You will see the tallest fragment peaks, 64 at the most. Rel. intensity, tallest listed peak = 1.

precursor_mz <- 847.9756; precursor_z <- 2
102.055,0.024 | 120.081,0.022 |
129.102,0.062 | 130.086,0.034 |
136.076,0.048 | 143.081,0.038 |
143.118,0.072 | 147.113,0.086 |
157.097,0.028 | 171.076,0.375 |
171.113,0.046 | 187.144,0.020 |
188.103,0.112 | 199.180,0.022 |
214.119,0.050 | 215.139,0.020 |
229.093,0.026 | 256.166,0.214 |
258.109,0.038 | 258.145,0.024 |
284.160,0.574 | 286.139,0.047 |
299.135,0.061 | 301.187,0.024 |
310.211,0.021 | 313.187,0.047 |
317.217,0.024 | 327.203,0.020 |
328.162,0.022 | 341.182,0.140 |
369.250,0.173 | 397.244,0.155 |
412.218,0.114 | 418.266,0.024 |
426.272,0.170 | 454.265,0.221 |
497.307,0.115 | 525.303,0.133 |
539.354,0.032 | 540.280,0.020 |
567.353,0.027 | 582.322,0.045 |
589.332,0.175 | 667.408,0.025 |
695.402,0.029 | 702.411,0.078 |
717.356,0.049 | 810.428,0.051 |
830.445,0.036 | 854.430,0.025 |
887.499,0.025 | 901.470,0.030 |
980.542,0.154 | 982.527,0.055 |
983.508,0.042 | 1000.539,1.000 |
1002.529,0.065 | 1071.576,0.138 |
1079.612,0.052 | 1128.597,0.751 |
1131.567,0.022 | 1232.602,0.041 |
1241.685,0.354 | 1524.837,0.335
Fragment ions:
147.113 y1
317.217 y3
418.266 y4
589.332 y6
702.411 y7
887.499 y9
1000.539 y10
1071.576 y11
1128.597 y12
1241.685 y13
1524.837 y16
171.113 b2
284.160 b3
341.182 b4
454.265 b5
567.353 b6
695.402 b8
129.102 y1-18
130.086 y1-17
982.527 y10-18
983.508 y10-17
143.118 a2
256.166 a3
313.187 a4
426.272 a5
539.354 a6
667.408 a8
143.081 int(P(ox)G-28)
171.076 int(P(ox)G)
299.135 int(P(ox)GQ)
397.244 int(IP(ox)GI)
412.218 int(P(ox)GQI)
525.303 int(P(ox)GIIGA)
Putative IDs:
  GIP(ox)GIIGAP(ox)GQIGNTGLK (confidence 90%)
Modified residues: oxidation on P3 and oxidation on P9 | Formula: C74H127N21O24 | Theoretical neutral mass: 1693.9363 Da | Error: +0.2 ppm | Cleavages seen: 13 of 17 | Protein match: Collagen alpha-2(IX) chain precursor (col9a2, Q1LXU2) | Protein positions: 580-597 | Observed mass: 1693.937 Da

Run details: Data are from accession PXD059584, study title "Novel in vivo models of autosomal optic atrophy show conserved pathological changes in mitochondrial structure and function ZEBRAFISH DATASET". Species: Danio rerio. The study tests how loss of Opa1, the gene behind autosomal optic atrophy, affects mitochondrial proteins in vivo, using zebrafish opa1 crispant larvae. Heads of opa1 crispant and buffer-injected control larvae at about 123 hours post fertilisation were compared by label-free proteomics. Conditions of this sample: material: larval heads. Proteins were proteolysed with trypsin. MS/MS acquired on Q Exactive. The software merged each recognised isotope cluster into one peak at charge 1.